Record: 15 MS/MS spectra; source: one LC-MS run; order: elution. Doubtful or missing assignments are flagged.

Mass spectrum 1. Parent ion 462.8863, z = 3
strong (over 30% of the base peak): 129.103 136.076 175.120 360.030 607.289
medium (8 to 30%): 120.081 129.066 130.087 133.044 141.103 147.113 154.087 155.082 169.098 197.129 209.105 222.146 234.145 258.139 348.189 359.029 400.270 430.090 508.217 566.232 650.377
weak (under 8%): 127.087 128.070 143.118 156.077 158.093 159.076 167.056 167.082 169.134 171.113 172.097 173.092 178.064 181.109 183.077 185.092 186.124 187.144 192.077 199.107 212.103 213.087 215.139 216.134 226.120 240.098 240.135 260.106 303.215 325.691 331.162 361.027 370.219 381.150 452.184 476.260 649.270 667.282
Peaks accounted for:
mz,ion
129.103,y1-H2O
130.087,y1-NH3
133.044,immonium C(cam)
147.113,y1
181.109,a2
209.105,b2
216.134,y2-H2O
234.145,y2
331.162,y3-NH3
348.189,y3
381.150,b4
452.184,b5
508.217,y4
566.232,b6
607.289,y5
649.270,b7-H2O
667.282,b7
Sequence: AHGDANTIVC[+57.0215]NSK - almost certain
Theoretical neutral mass: 1385.6358 Da
Matched intensity: 41%
Measured neutral mass: 1385.637 Da
Residues whose order the peaks leave open: A1-H2, G3-D4

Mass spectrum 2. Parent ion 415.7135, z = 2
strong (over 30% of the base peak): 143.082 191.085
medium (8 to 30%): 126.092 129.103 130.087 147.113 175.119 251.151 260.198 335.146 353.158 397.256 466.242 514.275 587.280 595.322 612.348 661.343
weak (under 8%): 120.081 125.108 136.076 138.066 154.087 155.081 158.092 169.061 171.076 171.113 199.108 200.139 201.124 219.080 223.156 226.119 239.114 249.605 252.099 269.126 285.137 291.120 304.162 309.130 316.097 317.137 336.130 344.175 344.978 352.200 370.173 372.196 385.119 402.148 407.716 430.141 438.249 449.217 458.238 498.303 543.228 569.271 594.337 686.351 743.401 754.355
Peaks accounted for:
mz,ion
129.103,y1-H2O
130.087,y1-NH3
147.113,y1
191.085,a2
219.080,b2
260.198,y2
316.097,b3-NH3
335.146,NTH-H2O internal
352.200,THL internal
353.158,NTH internal
372.196,y6++
397.256,y3
466.242,NTHL internal
498.303,y4
594.337,y5-H2O
595.322,y5-NH3
612.348,y5
Sequence: SMNTHLK - almost certain
Theoretical neutral mass: 829.4116 Da
Matched intensity: 40%
Measured neutral mass: 829.412 Da
Residues whose order the peaks leave open: none

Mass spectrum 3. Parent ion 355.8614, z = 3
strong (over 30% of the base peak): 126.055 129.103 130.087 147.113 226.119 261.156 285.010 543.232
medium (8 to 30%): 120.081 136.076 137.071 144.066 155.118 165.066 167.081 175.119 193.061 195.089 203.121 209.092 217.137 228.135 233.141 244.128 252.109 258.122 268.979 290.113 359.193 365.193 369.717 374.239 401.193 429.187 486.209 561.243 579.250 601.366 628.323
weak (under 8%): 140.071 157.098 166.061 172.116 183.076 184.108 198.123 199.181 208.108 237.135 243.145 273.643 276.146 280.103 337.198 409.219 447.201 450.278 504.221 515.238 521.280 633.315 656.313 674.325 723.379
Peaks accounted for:
mz,ion
129.103,y1-H2O
130.087,y1-NH3
144.066,a1
147.113,y1
228.135,GGL internal
243.145,y2-H2O
244.128,y2-NH3
252.109,HGG internal
261.156,y2
365.193,HGGL internal
369.717,y7++
374.239,y3
447.201,b4-H2O
504.221,b5-H2O
561.243,b6-H2O
579.250,b6
601.366,y6
674.325,b7-H2O
Sequence: [+42.0106]-EGVHGGLINK - more likely than not
Measured neutral mass: 1064.562 Da

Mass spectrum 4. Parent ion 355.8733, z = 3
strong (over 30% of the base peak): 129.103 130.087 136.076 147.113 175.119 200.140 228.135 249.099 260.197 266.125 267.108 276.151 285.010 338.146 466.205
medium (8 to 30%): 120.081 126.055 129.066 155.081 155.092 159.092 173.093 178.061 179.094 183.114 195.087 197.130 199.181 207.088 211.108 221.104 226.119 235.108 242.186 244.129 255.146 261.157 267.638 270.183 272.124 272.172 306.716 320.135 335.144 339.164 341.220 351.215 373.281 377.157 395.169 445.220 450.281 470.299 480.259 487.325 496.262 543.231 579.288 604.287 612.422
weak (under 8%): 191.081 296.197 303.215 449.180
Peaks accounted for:
mz,ion
129.103,y1-H2O
130.087,y1-NH3
147.113,y1
173.093,a2
242.186,y2-H2O
260.197,y2
320.135,b3-H2O
338.146,b3
341.220,INL internal
373.281,y3
377.157,EHQ-H2O internal
395.169,EHQ internal
449.180,b4-NH3
466.205,b4
470.299,y4-NH3
487.325,y4
579.288,b5
Sequence: AEHQINLIK - almost certain
Theoretical neutral mass: 1064.5978 Da
Matched intensity: 41%
Measured neutral mass: 1064.598 Da
Residues whose order the peaks leave open: A1-H3

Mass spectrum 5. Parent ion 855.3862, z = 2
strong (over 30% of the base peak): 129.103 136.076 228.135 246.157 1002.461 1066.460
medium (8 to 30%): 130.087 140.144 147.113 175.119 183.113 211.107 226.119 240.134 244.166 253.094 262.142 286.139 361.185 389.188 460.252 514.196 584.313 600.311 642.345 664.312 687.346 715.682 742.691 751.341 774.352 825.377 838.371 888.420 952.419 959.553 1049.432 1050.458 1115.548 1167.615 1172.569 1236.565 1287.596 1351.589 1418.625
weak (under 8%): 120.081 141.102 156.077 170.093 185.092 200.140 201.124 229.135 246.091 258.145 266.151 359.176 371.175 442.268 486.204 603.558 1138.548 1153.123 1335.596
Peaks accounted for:
mz,ion
175.119,y1
200.140,a2
211.107,b2-NH3
228.135,b2
246.091,NM internal
246.157,y2
286.139,N[+0.9840]GI internal
359.176,b3
361.185,y3
460.252,y4
514.196,b5-NH3
600.311,y6-CH4SO
664.312,y6
687.346,y7-CH4SO
751.341,y7
838.371,y8
888.420,y9-CH4SO
952.419,y9
1002.461,y10-CH4SO
1049.432,y10-NH3
1066.460,y10
1115.548,y11-CH4SO
1172.569,y12-CH4SO
1236.565,y12
1287.596,y13-CH4SO
1351.589,y13
Sequence: INMN[+0.9840]GINNSSGM[+15.9949]VDAR - almost certain
Theoretical neutral mass: 1708.7509 Da
Matched intensity: 54%
Measured neutral mass: 1708.758 Da
Residues whose order the peaks leave open: I1-N2, G5-I6, G11-M12

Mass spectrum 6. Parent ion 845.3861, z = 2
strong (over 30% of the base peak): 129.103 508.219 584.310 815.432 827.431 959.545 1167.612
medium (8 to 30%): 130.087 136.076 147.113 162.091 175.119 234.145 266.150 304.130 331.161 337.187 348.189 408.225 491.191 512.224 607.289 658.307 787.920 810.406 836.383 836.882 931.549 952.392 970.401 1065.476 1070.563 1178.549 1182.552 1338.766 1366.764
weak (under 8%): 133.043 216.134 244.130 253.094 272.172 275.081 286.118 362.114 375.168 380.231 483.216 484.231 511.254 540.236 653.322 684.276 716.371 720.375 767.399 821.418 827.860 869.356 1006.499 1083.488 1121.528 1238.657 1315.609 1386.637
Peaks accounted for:
mz,ion
129.103,y1-H2O
130.087,y1-NH3
133.043,immonium C(cam)
147.113,y1
162.091,a1
216.134,y2-H2O
234.145,y2
275.081,C[+57.0215]N internal
286.118,b2-H2O
304.130,b2
331.161,y3-NH3
348.189,y3
362.114,C[+57.0215]NS internal
375.168,b3
484.231,a4
491.191,y4-NH3
508.219,y4
512.224,b4
607.289,y5
658.307,y12++
684.276,b6
720.375,y6
821.418,y7
836.383,parent-H2O++
836.882,parent-NH3++
869.356,b8
952.392,b9-H2O
970.401,b9
1006.499,y9
1065.476,b10-H2O
1083.488,b10
1121.528,y10
1178.549,y11
1182.552,b11
1315.609,y12
1386.637,y13
Sequence: [+42.0106]-FNAHGDANTIVC[+57.0215]NSK - more likely than not
Measured neutral mass: 1688.758 Da

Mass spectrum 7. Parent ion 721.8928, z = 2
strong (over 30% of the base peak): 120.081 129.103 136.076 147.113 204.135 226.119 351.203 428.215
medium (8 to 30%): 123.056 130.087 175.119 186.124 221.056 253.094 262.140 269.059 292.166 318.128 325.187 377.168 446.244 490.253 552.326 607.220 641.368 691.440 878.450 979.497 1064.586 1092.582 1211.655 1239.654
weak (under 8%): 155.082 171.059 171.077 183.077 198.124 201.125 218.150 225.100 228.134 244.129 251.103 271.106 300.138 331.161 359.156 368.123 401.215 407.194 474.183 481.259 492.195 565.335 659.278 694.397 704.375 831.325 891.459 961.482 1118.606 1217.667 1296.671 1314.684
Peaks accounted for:
mz,ion
120.081,immonium F
129.103,y1-H2O
130.087,y1-NH3
147.113,y1
186.124,y2-H2O
198.124,a2
204.135,y2
226.119,b2
325.187,b3
351.203,y3
490.253,b10++
552.326,b5
565.335,y5
878.450,b9
891.459,y9
961.482,b10-H2O
979.497,b10
1064.586,a11
1092.582,b11
1118.606,y11
1211.655,a12
1217.667,y12
1239.654,b12
1296.671,b13
Sequence: [+26.0157]-AQVARPGGDTIFGK - more likely than not
Measured neutral mass: 1441.771 Da

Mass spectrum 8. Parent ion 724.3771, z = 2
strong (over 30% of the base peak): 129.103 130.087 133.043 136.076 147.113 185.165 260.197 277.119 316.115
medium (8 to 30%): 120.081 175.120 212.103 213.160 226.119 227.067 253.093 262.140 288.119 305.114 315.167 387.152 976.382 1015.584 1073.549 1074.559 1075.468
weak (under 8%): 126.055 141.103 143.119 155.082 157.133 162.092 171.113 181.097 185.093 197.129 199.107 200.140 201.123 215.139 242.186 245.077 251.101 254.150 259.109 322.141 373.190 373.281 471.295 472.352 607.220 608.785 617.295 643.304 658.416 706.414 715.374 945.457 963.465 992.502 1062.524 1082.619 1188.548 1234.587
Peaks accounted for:
mz,ion
129.103,y1-H2O
130.087,y1-NH3
136.076,immonium Y
147.113,y1
242.186,y2-H2O
260.197,y2
277.119,a2
305.114,b2
315.167,KAD internal
373.281,y3
472.352,y4
658.416,y6
715.374,parent-H2O++
1015.584,y9
1075.468,b9
1188.548,b10
Sequence: [+26.0157]-DYQDNKADVILK - more likely than not
Measured neutral mass: 1446.740 Da

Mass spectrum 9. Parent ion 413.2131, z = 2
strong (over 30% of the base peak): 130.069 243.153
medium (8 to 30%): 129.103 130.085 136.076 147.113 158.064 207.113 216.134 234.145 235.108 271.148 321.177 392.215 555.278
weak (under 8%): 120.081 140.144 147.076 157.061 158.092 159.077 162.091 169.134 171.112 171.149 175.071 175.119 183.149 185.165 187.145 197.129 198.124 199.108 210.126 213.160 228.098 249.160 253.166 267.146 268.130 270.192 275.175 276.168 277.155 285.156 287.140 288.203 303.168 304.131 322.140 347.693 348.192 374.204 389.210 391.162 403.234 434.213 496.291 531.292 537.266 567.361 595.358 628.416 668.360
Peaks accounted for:
mz,ion
129.103,y1-H2O
130.069,a1
130.085,y1-NH3
136.076,immonium Y
147.076,SS-CO internal
147.113,y1
157.061,SS-H2O internal
158.064,b1
159.077,AS internal
175.071,SS internal
207.113,YA-CO internal
216.134,y2-H2O
234.145,y2
235.108,YA internal
243.153,a2
249.160,IY-CO internal
271.148,b2
277.155,IY internal
303.168,y3-H2O
304.131,YAS-H2O internal
321.177,y3
322.140,YAS internal
348.192,IYA internal
374.204,y4-H2O
392.215,y4
434.213,b3
537.266,y5-H2O
555.278,y5
668.360,y6
Sequence: [+26.0157]-MIYASSK - highly likely
Theoretical neutral mass: 824.4102 Da
Matched intensity: 84%
Measured neutral mass: 824.412 Da
Residues whose order the peaks leave open: none

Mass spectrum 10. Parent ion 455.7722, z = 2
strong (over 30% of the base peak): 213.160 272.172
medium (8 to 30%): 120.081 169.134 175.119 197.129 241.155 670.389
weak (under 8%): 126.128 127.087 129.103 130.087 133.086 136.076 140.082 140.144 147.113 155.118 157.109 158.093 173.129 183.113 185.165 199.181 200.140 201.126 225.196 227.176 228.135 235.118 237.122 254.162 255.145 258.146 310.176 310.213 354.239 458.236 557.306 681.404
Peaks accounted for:
mz,ion
157.109,y1-H2O
158.093,y1-NH3
175.119,y1
199.181,LL-CO internal
213.160,a2
227.176,LL internal
241.155,b2
254.162,y2-H2O
255.145,y2-NH3
272.172,y2
354.239,b3
458.236,y4
557.306,y5
670.389,y6
Sequence: [+26.0157]-TLLVADPR - highly likely
Theoretical neutral mass: 909.5284 Da
Matched intensity: 73%
Measured neutral mass: 909.530 Da
Residues whose order the peaks leave open: T1-L2, A5-D6

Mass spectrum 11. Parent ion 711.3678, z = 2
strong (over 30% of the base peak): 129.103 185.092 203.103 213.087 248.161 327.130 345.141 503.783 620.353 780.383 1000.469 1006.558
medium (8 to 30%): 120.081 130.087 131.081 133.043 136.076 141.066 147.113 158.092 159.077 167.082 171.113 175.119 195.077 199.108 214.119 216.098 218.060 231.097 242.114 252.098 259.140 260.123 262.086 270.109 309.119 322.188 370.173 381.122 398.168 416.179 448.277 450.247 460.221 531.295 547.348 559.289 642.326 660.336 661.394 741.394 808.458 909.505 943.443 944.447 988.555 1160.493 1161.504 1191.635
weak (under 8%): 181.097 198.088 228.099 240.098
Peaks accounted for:
mz,ion
120.081,immonium F
129.103,y1-H2O
130.087,y1-NH3
131.081,TG-CO internal
141.066,TG-H2O internal
147.113,y1
159.077,TG internal
171.113,PT-CO internal
181.097,PT-H2O internal
198.088,TGG-H2O internal
199.108,PT internal
203.103,a2
213.087,b2-H2O
214.119,NV internal
216.098,TGG internal
231.097,b2
248.161,y2
260.123,a3
270.109,b3-H2O
327.130,b4-H2O
345.141,b4
398.168,b5-H2O
416.179,b5
448.277,y4
460.221,PTFN internal
503.783,y9++
547.348,y5
559.289,PTFNV internal
660.336,PTFNVT internal
661.394,y6
808.458,y7
909.505,y8
988.555,y9-H2O
1006.558,y9
1191.635,y12
Sequence: [+42.0106]-STGGAPTFNVTVTK - highly likely
Theoretical neutral mass: 1420.7198 Da
Matched intensity: 61%
Measured neutral mass: 1420.721 Da
Residues whose order the peaks leave open: S1-T2, T11-V12

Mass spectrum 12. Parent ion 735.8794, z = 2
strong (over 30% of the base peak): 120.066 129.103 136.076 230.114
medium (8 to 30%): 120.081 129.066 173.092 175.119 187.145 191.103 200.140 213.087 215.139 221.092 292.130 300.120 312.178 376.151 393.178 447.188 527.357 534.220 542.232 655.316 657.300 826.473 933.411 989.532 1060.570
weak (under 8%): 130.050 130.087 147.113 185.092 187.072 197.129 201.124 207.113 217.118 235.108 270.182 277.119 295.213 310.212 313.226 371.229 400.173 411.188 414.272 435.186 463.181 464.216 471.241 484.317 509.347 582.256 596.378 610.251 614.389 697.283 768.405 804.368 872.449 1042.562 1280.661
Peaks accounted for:
mz,ion
120.066,y1
129.066,GA internal
136.076,immonium Y
173.092,y2-H2O
185.092,SP internal
187.145,LT-CO internal
191.103,y2
197.129,LT-H2O internal
200.140,b2
201.124,IS internal
207.113,YA-CO internal
213.087,PD internal
215.139,LT internal
221.092,YG internal
230.114,y3-H2O
235.108,YA internal
292.130,AYG internal
295.213,b3-H2O
300.120,SPD internal
313.226,b3
376.151,PDY internal
393.178,y4-H2O
411.188,y4
414.272,b4
447.188,PDYA internal
463.181,SPDY internal
464.216,y5-H2O
509.347,b5-H2O
527.357,b5
596.378,b6-H2O
610.251,PDYAY internal
614.389,b6
826.473,b8
989.532,b9
1042.562,b10-H2O
1060.570,b10
1280.661,b12
Sequence: AKLTISPDYAYGAT - almost certain
Theoretical neutral mass: 1469.7402 Da
Matched intensity: 67%
Measured neutral mass: 1469.744 Da
Residues whose order the peaks leave open: A1-K2, P7-D8, Y11-G12

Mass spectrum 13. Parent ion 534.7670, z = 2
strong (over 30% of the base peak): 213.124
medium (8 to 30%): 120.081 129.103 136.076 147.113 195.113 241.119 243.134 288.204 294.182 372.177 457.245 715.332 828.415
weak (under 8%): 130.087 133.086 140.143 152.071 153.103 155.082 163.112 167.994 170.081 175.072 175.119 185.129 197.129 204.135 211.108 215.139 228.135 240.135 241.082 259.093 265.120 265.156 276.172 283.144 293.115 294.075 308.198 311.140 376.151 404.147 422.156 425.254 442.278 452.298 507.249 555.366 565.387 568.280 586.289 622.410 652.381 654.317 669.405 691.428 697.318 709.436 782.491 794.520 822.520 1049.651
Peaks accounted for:
mz,ion
120.081,immonium F
129.103,y1-H2O
130.087,y1-NH3
136.076,immonium Y
147.113,y1
213.124,a2
215.139,IE-CO internal
241.082,EE-H2O internal
241.119,b2
243.134,IE internal
259.093,EE internal
265.120,EY-CO internal
276.172,y2-H2O
283.144,YF-CO internal
293.115,EY internal
294.182,y2
311.140,YF internal
372.177,IEE internal
404.147,EEY-H2O internal
422.156,EEY internal
457.245,y3
568.280,y4-H2O
586.289,y4
697.318,y5-H2O
715.332,y5
828.415,y6
Sequence: [+26.0157]-DVIEEYFK - highly likely
Theoretical neutral mass: 1067.5175 Da
Matched intensity: 70%
Measured neutral mass: 1067.519 Da
Residues whose order the peaks leave open: D1-V2

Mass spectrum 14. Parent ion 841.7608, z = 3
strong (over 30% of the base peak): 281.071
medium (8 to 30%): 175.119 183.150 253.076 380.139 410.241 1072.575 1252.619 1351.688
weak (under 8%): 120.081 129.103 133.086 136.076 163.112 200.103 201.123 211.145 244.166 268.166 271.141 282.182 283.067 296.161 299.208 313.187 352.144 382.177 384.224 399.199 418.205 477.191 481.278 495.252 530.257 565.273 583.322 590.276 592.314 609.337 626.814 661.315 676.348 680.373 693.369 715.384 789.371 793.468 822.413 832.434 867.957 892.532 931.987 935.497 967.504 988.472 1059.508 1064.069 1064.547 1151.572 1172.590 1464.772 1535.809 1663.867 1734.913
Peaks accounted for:
mz,ion
120.081,immonium F
175.119,y1
183.150,PL-CO internal
200.103,AQ internal
201.123,VT internal
211.145,PL internal
253.076,a2
271.141,AQA internal
281.071,b2
282.182,PLA internal
313.187,LAQ internal
352.144,a3
380.139,b3
384.224,LAQA internal
399.199,AQAQ internal
410.241,PLAQ internal
418.205,y3
477.191,b4
481.278,PLAQA internal
530.257,b10++
565.273,y4
590.276,b5
609.337,PLAQAQ internal
626.814,y10++
661.315,b6
676.348,y11++
693.369,y5
715.384,y19+++
789.371,b7
822.413,y6
832.434,y14++
867.957,y15++
931.987,y16++
935.497,y7
967.504,y17++
988.472,b9
1059.508,b10
1064.069,y19-NH3++
1064.547,y8
1072.575,y19++
1151.572,y9
1172.590,b11
1252.619,y10
1351.688,y11
1464.772,y12
1535.809,y13
1663.867,y14
1734.913,y15
Sequence: C[+39.9949]HVPLAQAQALVTSELEKFQDR - more likely than not
Measured neutral mass: 2522.261 Da

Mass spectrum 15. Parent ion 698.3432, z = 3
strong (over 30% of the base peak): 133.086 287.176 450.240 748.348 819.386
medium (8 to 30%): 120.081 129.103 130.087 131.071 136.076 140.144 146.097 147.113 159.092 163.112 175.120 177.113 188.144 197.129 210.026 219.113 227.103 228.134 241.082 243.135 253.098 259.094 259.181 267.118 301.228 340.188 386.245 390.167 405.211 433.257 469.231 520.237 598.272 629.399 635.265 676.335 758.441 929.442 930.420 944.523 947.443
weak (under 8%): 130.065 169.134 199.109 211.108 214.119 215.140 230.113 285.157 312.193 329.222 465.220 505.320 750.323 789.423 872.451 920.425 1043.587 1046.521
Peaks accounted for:
mz,ion
120.081,immonium F
136.076,immonium Y
175.120,y1
259.181,a2
287.176,b2
340.188,PEI internal
390.167,YPE internal
405.211,y3
450.240,b3
465.220,y8-H2O++
469.231,PEIE internal
520.237,y4
598.272,PEIEE internal
635.265,y5
676.335,b5
748.348,y6
789.423,b6
819.386,y7
929.442,y8-H2O
930.420,y8-NH3
947.443,y8
1046.521,y9
Sequence: [+26.0157]-IFYPEIEEVQALDDTER - highly likely
Theoretical neutral mass: 2092.0001 Da
Matched intensity: 46%
Measured neutral mass: 2092.008 Da
Residues whose order the peaks leave open: I1-F2, P4-E5, T15-E16

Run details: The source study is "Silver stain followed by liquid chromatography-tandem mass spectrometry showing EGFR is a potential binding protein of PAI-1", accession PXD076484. The material is from Homo sapiens. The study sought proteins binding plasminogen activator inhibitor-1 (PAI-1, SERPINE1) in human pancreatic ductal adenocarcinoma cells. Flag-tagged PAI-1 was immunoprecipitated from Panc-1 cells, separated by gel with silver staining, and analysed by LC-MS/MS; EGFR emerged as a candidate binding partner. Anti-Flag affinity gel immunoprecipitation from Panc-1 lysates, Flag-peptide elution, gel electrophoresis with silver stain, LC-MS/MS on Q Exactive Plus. For digestion, trypsin was used. The instrument was Q Exactive Plus, and the fragmentation method was HCD.